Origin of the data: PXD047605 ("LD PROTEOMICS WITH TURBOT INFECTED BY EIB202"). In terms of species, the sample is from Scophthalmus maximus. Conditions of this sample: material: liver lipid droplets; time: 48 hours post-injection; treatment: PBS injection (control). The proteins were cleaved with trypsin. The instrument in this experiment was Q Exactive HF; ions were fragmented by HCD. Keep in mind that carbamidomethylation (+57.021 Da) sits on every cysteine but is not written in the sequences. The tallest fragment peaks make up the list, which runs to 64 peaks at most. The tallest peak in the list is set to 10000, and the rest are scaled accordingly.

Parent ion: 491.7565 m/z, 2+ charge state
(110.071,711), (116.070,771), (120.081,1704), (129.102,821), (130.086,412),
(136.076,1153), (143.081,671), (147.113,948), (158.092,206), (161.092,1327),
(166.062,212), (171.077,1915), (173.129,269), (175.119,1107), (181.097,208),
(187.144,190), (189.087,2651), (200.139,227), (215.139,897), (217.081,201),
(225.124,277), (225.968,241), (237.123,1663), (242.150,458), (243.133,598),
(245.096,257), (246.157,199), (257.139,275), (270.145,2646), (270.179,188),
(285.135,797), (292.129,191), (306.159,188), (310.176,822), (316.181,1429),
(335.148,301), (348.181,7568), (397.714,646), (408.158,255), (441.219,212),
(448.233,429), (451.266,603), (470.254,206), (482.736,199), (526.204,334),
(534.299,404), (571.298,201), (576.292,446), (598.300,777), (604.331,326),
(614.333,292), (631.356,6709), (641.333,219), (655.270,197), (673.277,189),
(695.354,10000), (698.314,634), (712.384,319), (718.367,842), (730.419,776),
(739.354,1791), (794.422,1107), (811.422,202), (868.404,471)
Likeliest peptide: STVPM(+15.99)YIR (99%)
Chemical formula: C43H71N11O13S; Monoisotopic mass: 981.4954 Da; Error: +3.1 ppm; Measured neutral mass: 981.498 Da; Order not shown by the fragments: Y6-I7
Annotation:
136.076 → immonium Y
158.092 → y1-17
161.092 → a2
171.077 → b2-18
175.119 → y1
189.087 → b2
245.096 → PM(+15.99) internal
270.145 → b3-18
316.181 → y5-64(2+)
348.181 → y5(2+)
397.714 → y6(2+)
408.158 → PM(+15.99)Y internal
448.233 → y7(2+)
451.266 → y3
534.299 → y4-64
598.300 → y4
631.356 → y5-64
695.354 → y5
730.419 → y6-64
794.422 → y6